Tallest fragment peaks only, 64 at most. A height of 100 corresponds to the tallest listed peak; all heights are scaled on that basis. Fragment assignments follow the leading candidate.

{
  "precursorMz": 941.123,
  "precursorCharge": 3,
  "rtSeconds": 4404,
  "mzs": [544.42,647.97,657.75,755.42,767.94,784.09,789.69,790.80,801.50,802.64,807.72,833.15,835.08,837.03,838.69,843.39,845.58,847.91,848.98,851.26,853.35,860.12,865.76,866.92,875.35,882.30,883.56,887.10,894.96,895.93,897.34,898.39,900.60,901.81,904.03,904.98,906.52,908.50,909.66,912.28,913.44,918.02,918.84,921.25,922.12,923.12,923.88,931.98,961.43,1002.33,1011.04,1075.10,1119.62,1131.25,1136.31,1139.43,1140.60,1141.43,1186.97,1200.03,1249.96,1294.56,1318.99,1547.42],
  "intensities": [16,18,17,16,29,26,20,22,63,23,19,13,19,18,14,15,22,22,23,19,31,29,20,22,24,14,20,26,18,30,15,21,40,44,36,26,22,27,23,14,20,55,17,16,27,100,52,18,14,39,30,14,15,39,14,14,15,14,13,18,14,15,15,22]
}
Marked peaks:
- 544.42: y5
- 801.50: y8
- 900.60: y9
- 790.80: b13++
- 961.43: b16++
- 1011.04: b17++
- 1139.43: b20++
- 883.56: y9-NH3
- 898.39: b8-NH3
- 897.34: b15++ or b8-H2O
- 802.64: y8 isotope
Peptide call: ITNDAREDEM[+31.9898]EENLTQVGSILGNLK (prob. 25%)
Observed mass: 2820.347 Da

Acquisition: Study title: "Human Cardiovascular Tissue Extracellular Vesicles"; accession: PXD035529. Digestion protease: trypsin. Instrument and fragmentation method: Orbitrap Fusion Lumos, CID. Fragment tolerance: 0.5 m/z.